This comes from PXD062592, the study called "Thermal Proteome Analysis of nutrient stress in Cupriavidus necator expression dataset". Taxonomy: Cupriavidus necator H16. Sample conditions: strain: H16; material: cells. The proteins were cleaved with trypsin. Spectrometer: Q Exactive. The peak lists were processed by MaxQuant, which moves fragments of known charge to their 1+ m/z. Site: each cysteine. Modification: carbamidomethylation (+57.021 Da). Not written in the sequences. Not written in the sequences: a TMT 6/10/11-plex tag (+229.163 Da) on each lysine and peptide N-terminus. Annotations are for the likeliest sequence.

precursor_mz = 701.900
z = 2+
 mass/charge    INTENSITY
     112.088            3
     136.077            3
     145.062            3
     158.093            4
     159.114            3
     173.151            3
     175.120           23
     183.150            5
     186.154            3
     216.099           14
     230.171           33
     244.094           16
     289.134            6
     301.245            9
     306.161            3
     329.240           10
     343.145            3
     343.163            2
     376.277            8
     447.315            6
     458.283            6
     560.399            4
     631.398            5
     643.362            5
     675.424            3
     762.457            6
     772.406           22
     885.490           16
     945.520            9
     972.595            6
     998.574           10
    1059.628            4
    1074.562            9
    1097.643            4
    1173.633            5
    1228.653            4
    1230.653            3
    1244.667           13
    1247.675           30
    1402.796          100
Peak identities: 112.088 -> Imm-R-17; 158.093 -> y1-17; 175.120 -> y1; 230.171 -> intact tag; 289.134 -> y2-17; 301.245 -> a1; 306.161 -> y2; 329.240 -> b1; 458.283 -> b2; 631.398 -> y5; 643.362 -> b4; 772.406 -> b5; 885.490 -> b6; 945.520 -> y8; 998.574 -> b7; 1074.562 -> y9; 1097.643 -> b8; 1402.796 -> parent
Candidate: VEGQELLVMR
Confidence: 0.99
Modifications: only the fixed ones | Molecular formula: C58[13C]4H108N15[15N]O18S | Share of listed intensity explained: 66% | Bond coverage: 8 of 9 | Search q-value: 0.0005 | Source protein: Co-chaperonin GroES (groES, Q0KDR8) | Residues: 77-86 | Species: Cupriavidus necator | Measured neutral mass: 1401.785 Da | Order not shown by the fragments: G3-Q4